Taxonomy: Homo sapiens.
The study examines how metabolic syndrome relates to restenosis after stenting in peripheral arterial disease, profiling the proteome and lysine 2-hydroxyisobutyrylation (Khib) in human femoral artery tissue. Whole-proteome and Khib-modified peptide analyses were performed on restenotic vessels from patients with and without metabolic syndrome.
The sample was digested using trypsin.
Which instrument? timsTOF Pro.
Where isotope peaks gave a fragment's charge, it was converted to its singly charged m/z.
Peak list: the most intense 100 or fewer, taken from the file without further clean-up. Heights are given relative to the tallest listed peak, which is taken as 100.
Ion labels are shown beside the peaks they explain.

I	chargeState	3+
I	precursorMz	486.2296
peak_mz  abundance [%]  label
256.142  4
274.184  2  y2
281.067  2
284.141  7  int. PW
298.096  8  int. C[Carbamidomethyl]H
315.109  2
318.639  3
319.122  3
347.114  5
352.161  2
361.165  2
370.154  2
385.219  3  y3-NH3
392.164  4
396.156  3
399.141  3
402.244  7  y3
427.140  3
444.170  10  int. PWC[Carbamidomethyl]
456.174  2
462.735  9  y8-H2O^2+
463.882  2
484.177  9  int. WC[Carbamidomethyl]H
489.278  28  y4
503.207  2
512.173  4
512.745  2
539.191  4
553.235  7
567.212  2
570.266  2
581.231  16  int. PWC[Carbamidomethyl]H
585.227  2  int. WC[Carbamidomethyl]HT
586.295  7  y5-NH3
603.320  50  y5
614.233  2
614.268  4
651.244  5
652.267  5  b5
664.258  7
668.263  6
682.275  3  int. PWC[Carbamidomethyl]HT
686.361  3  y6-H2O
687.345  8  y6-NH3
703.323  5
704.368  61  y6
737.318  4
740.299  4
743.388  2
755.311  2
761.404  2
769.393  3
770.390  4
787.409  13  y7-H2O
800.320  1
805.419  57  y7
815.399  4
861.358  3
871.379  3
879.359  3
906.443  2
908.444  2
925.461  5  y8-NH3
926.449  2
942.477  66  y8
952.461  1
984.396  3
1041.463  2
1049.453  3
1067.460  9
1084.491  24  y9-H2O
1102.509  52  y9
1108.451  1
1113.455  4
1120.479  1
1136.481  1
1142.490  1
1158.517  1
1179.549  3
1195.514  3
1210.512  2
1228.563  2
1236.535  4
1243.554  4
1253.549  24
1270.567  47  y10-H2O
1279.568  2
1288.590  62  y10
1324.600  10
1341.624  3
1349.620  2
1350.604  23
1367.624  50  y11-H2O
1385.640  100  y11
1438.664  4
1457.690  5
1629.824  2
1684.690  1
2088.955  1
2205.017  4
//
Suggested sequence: APWC[Carbamidomethyl]HTTNSQVR
Reliability: 0.99
Competing matches: none found
Elemental formula: C61H93N21O19S
Theoretical neutral mass: 1455.6677 Da
Backbone bonds with an ion: 10 of 11
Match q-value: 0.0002
Protein: Plasminogen (PLG, P00747)
Location: 332-343
Species: Homo sapiens
Measured neutral mass: 1455.667 Da
Order not fixed by the main ion series: V11-R12